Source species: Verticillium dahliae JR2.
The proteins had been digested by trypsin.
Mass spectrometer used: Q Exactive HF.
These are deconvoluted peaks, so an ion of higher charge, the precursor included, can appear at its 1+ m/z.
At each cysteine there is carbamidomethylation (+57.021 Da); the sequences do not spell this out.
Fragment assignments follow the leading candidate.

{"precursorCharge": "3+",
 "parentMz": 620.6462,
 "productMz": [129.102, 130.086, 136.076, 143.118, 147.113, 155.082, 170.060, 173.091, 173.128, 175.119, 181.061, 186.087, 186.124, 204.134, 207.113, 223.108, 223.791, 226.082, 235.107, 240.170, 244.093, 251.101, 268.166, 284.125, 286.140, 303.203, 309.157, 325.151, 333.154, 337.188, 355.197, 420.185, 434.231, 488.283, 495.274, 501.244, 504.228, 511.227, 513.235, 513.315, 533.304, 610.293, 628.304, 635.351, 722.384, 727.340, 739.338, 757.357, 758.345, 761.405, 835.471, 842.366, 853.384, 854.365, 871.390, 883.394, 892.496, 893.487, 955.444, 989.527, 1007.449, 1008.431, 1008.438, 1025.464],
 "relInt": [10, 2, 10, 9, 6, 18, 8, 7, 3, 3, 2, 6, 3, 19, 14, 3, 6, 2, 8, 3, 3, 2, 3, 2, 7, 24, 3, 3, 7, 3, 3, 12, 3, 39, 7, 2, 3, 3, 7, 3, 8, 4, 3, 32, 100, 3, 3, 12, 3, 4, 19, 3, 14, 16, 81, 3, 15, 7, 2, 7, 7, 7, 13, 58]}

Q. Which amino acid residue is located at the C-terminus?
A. Lysine, i.e. K.

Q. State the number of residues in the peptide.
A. 17 amino acid residues.

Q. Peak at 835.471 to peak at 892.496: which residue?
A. The separation is 57.025, consistent with glycine (G) at residue mass 57.021.

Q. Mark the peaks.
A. 129.102 -> y_1-H2O, 130.086 -> y_1-NH3, 147.113 -> y_1, 155.082 -> int PG, 186.087 -> int GQ, 186.124 -> y_2-H2O, 204.134 -> y_2, 207.113 -> int SF-CO, 226.082 -> b_2-H2O, 235.107 -> int SF, 244.093 -> b_2, 268.166 -> int PGI, 303.203 -> y_3, 325.151 -> b_3-H2O, 333.154 -> int FGQ, 355.197 -> int PGIS, 420.185 -> int SFGQ, 488.283 -> y_5, 495.274 -> y_10++, 504.228 -> b_9-H2O++, 513.235 -> b_9++, 610.293 -> b_5-H2O, 628.304 -> b_5, 635.351 -> y_6, 722.384 -> y_7, 739.338 -> b_6-H2O, 835.471 -> y_8, 853.384 -> b_7-H2O, 854.365 -> b_7-NH3, 871.390 -> b_7, 892.496 -> y_9, 1007.449 -> b_9-H2O, 1008.438 -> b_9-NH3, 1025.464 -> b_9

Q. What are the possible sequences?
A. ENVREENPGISFGQVGK - 99%